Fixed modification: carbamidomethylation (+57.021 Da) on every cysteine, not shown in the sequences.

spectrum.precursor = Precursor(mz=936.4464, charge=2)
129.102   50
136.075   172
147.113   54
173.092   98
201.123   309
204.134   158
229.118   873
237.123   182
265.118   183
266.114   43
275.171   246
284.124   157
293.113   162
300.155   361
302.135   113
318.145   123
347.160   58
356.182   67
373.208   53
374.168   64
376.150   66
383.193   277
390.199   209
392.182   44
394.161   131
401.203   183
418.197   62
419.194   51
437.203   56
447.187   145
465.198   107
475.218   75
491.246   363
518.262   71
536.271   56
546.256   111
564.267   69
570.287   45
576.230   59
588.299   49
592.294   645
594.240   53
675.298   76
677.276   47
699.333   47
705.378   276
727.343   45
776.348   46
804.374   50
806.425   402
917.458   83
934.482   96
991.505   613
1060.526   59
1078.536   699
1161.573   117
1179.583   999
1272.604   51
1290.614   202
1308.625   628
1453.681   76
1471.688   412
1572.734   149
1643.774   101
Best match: VEATYETSGQTLTTDAGK
Estimated confidence: 0.99
Alternatives: none
Modified residues: none | Calculated mass: 1870.8796 Da | Mass error: -0.7 ppm | Intensity explained: 90% | Bonds covered: 16 of 17
Labelled peaks: 129.102 [y1-H2O], 136.075 [imm Y], 147.113 [y1], 173.092 [int(AT)], 201.123 [a2], 204.134 [y2], 229.118 [b2], 237.123 [int(TY-CO)], 265.118 [int(TY)], 275.171 [y3], 284.124 [int(EAT-H2O)], 293.113 [int(YE)], 300.155 [b3], 302.135 [int(EAT)], 373.208 [a4], 374.168 [int(TSGQ)], 376.150 [int(TYE-H2O)], 383.193 [b4-H2O], 390.199 [y4], 394.161 [int(TYE)], 401.203 [b4], 465.198 [int(EATY)], 491.246 [y5], 536.271 [a5], 546.256 [b5-H2O], 564.267 [b5], 592.294 [y6], 675.298 [b6-H2O], 705.378 [y7], 727.343 [y14-H2O^2+], 776.348 [b7-H2O], 806.425 [y8], 917.458 [y9-NH3], 934.482 [y9], 991.505 [y10], 1060.526 [y11-H2O], 1078.536 [y11], 1161.573 [y12-H2O], 1179.583 [y12], 1290.614 [y13-H2O], 1308.625 [y13], 1453.681 [y14-H2O], 1471.688 [y14], 1572.734 [y15], 1643.774 [y16]

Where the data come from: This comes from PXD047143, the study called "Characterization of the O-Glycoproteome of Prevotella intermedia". Derived from Prevotella intermedia ATCC 25611 = DSM 20706. Conditions of this sample: strain: ATCC 25611. Cleavage enzyme: trypsin. Measured on Orbitrap Fusion Lumos.